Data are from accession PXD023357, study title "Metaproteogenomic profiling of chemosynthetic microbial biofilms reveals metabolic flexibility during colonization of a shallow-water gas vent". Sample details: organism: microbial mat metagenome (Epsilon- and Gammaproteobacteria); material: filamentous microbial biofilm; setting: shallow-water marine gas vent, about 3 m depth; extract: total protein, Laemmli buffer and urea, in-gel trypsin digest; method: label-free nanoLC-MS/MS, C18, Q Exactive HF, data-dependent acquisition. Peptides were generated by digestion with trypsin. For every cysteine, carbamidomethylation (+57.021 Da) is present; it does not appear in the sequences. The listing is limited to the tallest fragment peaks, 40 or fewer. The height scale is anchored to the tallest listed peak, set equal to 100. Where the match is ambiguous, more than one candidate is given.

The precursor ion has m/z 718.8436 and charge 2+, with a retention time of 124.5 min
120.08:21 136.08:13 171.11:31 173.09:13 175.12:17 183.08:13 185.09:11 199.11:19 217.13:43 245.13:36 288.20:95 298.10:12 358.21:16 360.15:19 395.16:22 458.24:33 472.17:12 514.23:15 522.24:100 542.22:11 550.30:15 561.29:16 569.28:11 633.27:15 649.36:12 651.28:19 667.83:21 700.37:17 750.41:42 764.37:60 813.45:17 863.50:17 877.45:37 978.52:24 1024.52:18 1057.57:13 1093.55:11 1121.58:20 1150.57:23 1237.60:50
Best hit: EADPFILEPMM[+15.9949]K
Est. probability: 0.50
Other contenders: EADPFILEPM[+15.9949]MK, probability 0.50
Too few site-determining ions to place the modification firmly.
Precursor neutral mass: 1435.673 Da
Annotation under the best match: 522.24 = y4, 651.28 = y5, 764.37 = y6, 877.45 = y7, 1024.52 = y8, 1121.58 = y9, 561.29 = y9++, 458.24 = y4-CH4SO, 633.27 = y5-H2O, 700.37 = y6-CH4SO, 813.45 = y7-CH4SO, 1057.57 = y9-CH4SO, 183.08 = b2-H2O, 298.10 = b3-H2O, 395.16 = b4-H2O, 542.22 = b5-H2O, 173.09 = a2, 358.21 = int. PFI, 360.15 = int. DPF, 120.08 = immonium F
Likely co-fragmented peptide: TPSGDDITVFDLR [z=2] - 175.12 = y1, 199.11 = b2, 288.20 = y2, 550.30 = y4, 649.36 = y5, 750.41 = y6, 863.50 = y7, 978.52 = y8, 1093.55 = y9, 1150.57 = y10, 1237.60 = y11